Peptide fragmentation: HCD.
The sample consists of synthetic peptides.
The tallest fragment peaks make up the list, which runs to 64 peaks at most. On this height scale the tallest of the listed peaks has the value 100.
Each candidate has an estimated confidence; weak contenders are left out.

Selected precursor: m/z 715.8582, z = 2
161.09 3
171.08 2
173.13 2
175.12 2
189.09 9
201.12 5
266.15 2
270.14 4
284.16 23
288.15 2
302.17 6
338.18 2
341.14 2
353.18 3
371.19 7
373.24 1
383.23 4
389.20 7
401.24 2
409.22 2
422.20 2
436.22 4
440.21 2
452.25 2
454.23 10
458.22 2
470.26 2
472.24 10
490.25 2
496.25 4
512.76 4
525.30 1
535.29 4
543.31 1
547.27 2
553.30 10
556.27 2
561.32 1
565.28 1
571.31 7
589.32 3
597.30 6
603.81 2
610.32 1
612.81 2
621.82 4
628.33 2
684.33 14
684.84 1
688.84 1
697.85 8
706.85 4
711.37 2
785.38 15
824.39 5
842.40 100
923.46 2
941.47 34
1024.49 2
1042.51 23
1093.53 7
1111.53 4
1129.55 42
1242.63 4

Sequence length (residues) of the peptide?
14 residues in total.

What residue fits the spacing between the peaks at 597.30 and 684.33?
gap=87.03; residue=serine (S); residue mass=87.03

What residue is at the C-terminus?
Arginine, written R.

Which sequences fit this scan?
* TSISTVGTSTSAYR - 99%

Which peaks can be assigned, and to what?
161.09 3 a2
171.08 2 b2-H2O
173.13 2 internal SI-CO
175.12 2 y1
189.09 9 b2
201.12 5 internal SI
266.15 2 ?
270.14 4 internal SIS-H2O
284.16 23 b3-H2O
288.15 2 internal SIS
302.17 6 b3
338.18 2 y2
341.14 2 ?
353.18 3 ?
371.19 7 b4-H2O
373.24 1 ?
383.23 4 ?
389.20 7 b4
401.24 2 internal ISTV
409.22 2 y3
422.20 2 ?
436.22 4 ?
440.21 2 ?
452.25 2 ?
454.23 10 ?
458.22 2 ?
470.26 2 ?
472.24 10 b5-H2O
490.25 2 b5
496.25 4 y4
512.76 4 y10-H2O^2
525.30 1 ?
535.29 4 ?
543.31 1 ?
547.27 2 ?
553.30 10 ?
556.27 2 y11-H2O^2
561.32 1 a6
565.28 1 y11^2
571.31 7 b6-H2O
589.32 3 b6
597.30 6 y5
603.81 2 ?
610.32 1 ?
612.81 2 y12-H2O^2
621.82 4 y12^2
628.33 2 b7-H2O
684.33 14 y6
684.84 1 ?
688.84 1 ?
697.85 8 ?
706.85 4 parent-H2O^2
711.37 2 ?
785.38 15 y7
824.39 5 y8-H2O
842.40 100 y8
923.46 2 y9-H2O
941.47 34 y9
1024.49 2 y10-H2O
1042.51 23 y10
1093.53 7 b12
1111.53 4 y11-H2O
1129.55 42 y11
1242.63 4 y12

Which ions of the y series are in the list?
y1, y2, y3, y4, y5, y6, y7, y8, y9, y10, y11 and y12.

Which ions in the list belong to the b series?
b2, b3, b4, b5, b6 and b12.

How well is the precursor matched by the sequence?
The error is -2.1 ppm, given a calculated m/z of 715.8597.

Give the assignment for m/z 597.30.
m/z 597.30 is identified as y5, representing the last 5 residues (TSAYR), charge 1+.